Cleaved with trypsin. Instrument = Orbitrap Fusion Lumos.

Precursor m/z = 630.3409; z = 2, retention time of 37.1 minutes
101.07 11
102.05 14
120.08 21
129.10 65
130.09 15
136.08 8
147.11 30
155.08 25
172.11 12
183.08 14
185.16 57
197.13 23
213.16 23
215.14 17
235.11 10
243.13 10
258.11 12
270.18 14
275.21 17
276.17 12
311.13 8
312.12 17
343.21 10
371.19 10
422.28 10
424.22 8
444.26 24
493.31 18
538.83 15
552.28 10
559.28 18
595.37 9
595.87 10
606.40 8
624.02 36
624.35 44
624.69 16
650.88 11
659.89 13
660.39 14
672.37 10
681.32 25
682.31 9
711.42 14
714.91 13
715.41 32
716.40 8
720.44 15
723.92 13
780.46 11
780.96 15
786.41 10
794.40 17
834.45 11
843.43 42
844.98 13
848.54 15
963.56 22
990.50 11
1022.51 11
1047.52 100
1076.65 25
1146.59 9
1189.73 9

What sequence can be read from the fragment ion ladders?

The precursor's neutral mass is 1258.667 Da, given m/z 630.3409 and charge 2+.

y series, reading in from the C-terminus, initial value water plus a proton (19.018):
y? 343.21: +324.19 = a gap that this step does not resolve
y? 444.26: +101.05 = T
y? 559.28: +115.02 = D
y? 672.37: +113.09 = L/I
y? 786.41: +114.04 = N
y? 843.43: +57.02 = G
y? 990.50: +147.07 = F
y? 1047.52: +57.02 = G
y? 1146.59: +99.07 = V
Going from the last y ion to the whole peptide (MH+): 113.08 = L/I

Reading the b ions from the N-terminus, with a proton (1.007) as the start:
b2 213.16: +212.15 = a gap that could be L/I + V
b3 270.18: +57.02 = G

What the steps support is LVGFGNLDT[gap 324.19]; they leave the rest open. Any L could be I.

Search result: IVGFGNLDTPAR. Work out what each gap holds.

The gap of 324.19 is PAR, calculated 324.191.
The peptide's calculated mass is 1258.667 Da.

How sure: firm
Matched peaks: imm F (120.08) | a2 (185.16) | b2 (213.16) | b3 (270.18) | y3 (343.21) | y4 (444.26) | y5 (559.28) | y6 (672.37) | y7 (786.41) | y8 (843.43) | y9 (990.50) | y10 (1047.52) | y11 (1146.59)